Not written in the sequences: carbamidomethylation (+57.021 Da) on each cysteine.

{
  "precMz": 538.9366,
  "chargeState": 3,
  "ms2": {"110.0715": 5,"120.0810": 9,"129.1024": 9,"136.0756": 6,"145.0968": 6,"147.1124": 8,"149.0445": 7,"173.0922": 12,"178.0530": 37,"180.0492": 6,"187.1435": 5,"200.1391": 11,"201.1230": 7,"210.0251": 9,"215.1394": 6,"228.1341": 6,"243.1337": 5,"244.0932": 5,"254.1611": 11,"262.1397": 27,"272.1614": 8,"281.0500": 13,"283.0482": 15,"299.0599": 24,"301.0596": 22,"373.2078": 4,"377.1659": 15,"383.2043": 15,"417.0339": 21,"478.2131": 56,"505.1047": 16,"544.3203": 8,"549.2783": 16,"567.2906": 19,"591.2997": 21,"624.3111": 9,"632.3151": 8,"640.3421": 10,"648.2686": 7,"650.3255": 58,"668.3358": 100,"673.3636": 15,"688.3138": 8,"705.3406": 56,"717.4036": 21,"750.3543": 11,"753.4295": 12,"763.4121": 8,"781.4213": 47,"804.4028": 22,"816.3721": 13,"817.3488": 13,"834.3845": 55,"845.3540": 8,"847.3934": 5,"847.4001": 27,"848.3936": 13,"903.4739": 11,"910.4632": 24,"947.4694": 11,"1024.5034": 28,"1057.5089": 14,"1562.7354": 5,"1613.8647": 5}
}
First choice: RPEPSTLENITDDK (confidence 0.99)
PTMs: none; Molecular formula: C67H111N19O27; Precursor mass error: -1.1 ppm; Share of listed intensity explained: 62%; Bonds covered: 11 of 13; Protein: OTU domain-containing protein 4 (OTUD4, Q01804)
Fragment annotation:
* 129.1024 = y1-H2O
* 147.1124 = y1
* 187.1435 = int(TL-CO)
* 200.1391 = int(NI-CO)
* 215.1394 = int(TL)
* 228.1341 = int(NI)
* 243.1337 = int(LE)
* 244.0932 = int(EN)
* 254.1611 = b2
* 262.1397 = y2
* 377.1659 = y3
* 383.2043 = b3
* 478.2131 = y4
* 549.2783 = b5-H2O
* 567.2906 = b5
* 591.2997 = y5
* 640.3421 = a6
* 650.3255 = b6-H2O
* 668.3358 = b6
* 688.3138 = y6-NH3
* 705.3406 = y6
* 753.4295 = a7
* 763.4121 = b7-H2O
* 781.4213 = b7
* 816.3721 = y7-H2O
* 817.3488 = y7-NH3
* 834.3845 = y7
* 910.4632 = b8
* 947.4694 = y8
* 1024.5034 = b9

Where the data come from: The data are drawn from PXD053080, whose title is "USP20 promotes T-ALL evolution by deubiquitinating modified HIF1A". Sampled organism(s): Homo sapiens. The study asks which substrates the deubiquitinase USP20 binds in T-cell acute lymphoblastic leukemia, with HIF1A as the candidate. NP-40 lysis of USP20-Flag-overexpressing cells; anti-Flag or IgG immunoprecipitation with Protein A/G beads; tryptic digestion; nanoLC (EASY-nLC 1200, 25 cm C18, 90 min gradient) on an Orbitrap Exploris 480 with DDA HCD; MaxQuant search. Sample details: material: cell lysate immunoprecipitate; genotype: USP20-Flag overexpression; treatment: control IgG pull-down. The peptides come from proteins digested with trypsin. The experiment used Orbitrap Exploris 480 as its mass spectrometer. Fragments with a clear isotope pattern were recalculated as singly charged ions.